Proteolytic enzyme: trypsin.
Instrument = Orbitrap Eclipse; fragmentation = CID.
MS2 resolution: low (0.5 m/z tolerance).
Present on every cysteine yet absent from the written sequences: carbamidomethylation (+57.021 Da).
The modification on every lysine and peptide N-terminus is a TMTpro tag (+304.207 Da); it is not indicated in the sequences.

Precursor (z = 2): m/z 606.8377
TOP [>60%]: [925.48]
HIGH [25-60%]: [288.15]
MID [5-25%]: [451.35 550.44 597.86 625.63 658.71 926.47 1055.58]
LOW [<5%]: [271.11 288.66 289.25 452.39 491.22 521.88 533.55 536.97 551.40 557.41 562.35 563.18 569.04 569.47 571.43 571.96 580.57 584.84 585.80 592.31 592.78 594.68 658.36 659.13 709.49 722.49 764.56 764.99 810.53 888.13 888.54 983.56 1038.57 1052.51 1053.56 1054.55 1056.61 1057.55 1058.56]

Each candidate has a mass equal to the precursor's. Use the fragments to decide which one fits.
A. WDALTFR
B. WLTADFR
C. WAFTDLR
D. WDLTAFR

C, namely WAFTDLR.

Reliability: confident, 98%
Annotation: 925.48 -> b5, 288.15 -> y2, 926.47 -> b5 isotope, 597.86 -> p-18^2, 722.49 -> y6, 1038.57 -> b6, 491.22 -> b1, 271.11 -> y2-17, 562.35 -> b2, 563.18 -> b2 isotope